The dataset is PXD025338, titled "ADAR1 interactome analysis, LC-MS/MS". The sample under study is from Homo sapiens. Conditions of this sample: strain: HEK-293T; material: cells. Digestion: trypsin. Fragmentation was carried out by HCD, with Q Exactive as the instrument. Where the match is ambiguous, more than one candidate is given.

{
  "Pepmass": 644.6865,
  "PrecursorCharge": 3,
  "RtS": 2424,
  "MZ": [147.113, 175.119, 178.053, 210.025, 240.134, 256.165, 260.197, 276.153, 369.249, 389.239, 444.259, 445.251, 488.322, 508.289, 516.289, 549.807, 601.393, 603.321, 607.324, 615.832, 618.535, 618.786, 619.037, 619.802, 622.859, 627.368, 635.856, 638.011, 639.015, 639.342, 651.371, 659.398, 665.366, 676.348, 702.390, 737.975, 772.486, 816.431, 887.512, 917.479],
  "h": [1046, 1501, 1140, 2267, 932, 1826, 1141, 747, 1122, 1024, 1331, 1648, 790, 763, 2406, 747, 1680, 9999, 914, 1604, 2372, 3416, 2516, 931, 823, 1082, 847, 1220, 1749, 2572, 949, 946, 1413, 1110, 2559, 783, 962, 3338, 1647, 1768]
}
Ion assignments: 603.32 is y6, 816.43 is y8, 702.39 is y7, 516.29 is y5, 917.48 is y9, 639.02 is precursor-NH3 3+, 445.25 is y4, 887.51 is b7, 615.83 is b10 2+, 175.12 is y1, 665.37 is b11 2+, 444.26 is b7 2+, 772.49 is b6, 659.40 is b5, 607.32 is b10-NH3 2+, 508.29 is b8 2+, 549.81 is b9-H2O 2+
Match: KRNFILDQTNVSAAAQR
Confidence: almost certain, 99%
Close rivals: n/a
Modified residues: none
Molecular formula: C82H138N28O26
Monoisotopic mass: 1931.0337 Da
Precursor mass error: +2.0 ppm
From protein: Heterogeneous nuclear ribonucleoprotein U (HNRNPU, Q00839)
Protein's organism: Homo sapiens
Observed mass: 1931.038 Da
Residues the ladder does not order: K1-I5, A14-Q16